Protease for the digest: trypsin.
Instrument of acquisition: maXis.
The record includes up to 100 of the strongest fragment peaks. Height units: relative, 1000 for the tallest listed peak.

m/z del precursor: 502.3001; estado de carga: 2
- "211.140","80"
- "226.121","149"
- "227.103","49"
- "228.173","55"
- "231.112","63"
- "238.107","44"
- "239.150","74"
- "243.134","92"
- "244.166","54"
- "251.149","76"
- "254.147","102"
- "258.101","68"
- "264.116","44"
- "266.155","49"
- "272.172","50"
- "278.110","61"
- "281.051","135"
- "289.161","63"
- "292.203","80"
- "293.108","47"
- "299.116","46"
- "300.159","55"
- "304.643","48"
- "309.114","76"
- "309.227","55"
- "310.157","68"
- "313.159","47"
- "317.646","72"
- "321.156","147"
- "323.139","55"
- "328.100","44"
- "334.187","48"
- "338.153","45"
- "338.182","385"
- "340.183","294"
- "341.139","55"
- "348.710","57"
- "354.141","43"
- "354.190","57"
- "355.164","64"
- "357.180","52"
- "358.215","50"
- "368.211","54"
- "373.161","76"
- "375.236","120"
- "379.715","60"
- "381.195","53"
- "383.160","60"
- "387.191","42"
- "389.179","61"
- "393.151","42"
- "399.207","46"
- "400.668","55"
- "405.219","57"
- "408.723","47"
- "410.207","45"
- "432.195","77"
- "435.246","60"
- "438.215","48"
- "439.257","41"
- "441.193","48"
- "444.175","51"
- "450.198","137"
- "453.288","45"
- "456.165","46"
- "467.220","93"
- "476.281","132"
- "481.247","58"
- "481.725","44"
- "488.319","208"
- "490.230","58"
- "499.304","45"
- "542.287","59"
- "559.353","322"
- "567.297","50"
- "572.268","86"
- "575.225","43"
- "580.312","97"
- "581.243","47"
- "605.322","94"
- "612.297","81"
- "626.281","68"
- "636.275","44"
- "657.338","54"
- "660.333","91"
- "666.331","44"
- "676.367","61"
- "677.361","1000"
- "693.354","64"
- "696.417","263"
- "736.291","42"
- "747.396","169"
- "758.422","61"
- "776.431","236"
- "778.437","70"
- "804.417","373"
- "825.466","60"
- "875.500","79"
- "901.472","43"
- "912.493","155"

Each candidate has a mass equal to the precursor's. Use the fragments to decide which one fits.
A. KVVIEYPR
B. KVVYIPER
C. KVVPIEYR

KVVPIEYR, option C.

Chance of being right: 0.99
Peak annotations: 211.14 b2-NH3; 228.17 b2; 309.23 b3-H2O; 321.16 y2-NH3; 338.18 y2; 379.72 y6-H2O²⁺; 439.26 internal-VPIE; 450.20 y3-NH3; 467.22 y3; 580.31 y4; 660.33 y5-NH3; 677.36 y5; 758.42 y6-H2O; 776.43 y6; 875.50 y7